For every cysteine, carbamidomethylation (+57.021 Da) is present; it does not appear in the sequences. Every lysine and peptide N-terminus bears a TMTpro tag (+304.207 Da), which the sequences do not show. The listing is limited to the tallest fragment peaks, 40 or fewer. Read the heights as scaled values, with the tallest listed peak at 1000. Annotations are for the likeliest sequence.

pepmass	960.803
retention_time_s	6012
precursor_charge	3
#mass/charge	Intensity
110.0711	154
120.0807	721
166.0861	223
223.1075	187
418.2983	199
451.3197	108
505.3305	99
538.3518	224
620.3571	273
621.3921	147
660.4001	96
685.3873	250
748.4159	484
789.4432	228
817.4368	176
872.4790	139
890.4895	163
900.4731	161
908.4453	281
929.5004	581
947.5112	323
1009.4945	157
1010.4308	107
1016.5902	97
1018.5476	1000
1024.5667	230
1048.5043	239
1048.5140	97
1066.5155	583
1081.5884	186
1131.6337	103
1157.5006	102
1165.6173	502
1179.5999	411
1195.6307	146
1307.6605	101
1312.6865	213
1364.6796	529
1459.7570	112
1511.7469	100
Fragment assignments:
mz,ion
166.0861,y1
223.1075,y2
1010.4308,y11
1157.5006,y12
418.2983,b1
505.3305,b2
620.3571,b3
748.4159,b4
908.4453,b5
1009.4945,b6
1066.5155,b7
1179.5999,b8
1307.6605,b9
1364.6796,b10
1511.7469,b11
1048.5043,b7-H2O
110.0711,imm H
120.0807,imm F
Peptide call: LSDQCTGLQGFLVFHSFGGGTGSGF
Probability correct: 0.99
PTMs: only the fixed ones
Formula: C123[13C]7H191N31[15N]2O39S
Matched intensity: 48%
Protein's organism: Rattus norvegicus
Termini: one end was not made by the enzyme
Residues the ladder does not order: L12-V13, H15-S23

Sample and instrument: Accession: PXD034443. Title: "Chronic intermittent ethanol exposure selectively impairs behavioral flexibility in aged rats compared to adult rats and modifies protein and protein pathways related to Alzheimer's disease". Sampled organism(s): Rattus norvegicus. Sample details: material: hippocampus; time: aged (70 weeks old at start); tmt mix: ethanol gavage and water gavage rats; fraction: 14. The sample was digested using trypsin. The instrument used was Q Exactive HF.